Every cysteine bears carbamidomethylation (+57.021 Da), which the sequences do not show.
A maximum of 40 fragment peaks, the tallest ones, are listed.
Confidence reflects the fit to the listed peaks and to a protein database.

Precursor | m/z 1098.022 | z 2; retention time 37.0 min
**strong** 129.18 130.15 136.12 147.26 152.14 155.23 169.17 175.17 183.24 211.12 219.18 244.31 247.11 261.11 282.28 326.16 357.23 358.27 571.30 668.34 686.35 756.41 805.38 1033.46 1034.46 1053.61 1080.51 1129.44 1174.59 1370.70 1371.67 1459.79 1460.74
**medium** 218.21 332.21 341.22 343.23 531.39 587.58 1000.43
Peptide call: M[+15.9949]VGTTDDPIDSLEHHAEIAK 0.90
Explained intensity: 29%
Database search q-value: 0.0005
From protein: Uronate isomerase (uxaC, Q8XAI7)
Species: Escherichia coli
Neutral mass: 2194.029 Da
Explained peaks:
y1-H2O	129.18
y1	147.26
y2	218.21
a2	219.18
b2	247.11
y5	531.39
y6	668.34
y7	805.38
y13	1459.79
y13 iso1	1460.74

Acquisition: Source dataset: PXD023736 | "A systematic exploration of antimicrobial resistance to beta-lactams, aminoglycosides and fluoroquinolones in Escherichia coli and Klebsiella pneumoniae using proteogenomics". The material is from Escherichia coli. Conditions of this sample: material: cell pellet; medium: Mueller-Hinton II broth; time: overnight culture. Digest: trypsin. Spectra from Orbitrap Fusion Lumos, fragmentation method HCD. The fragment scans are low resolution (about ±0.5 m/z).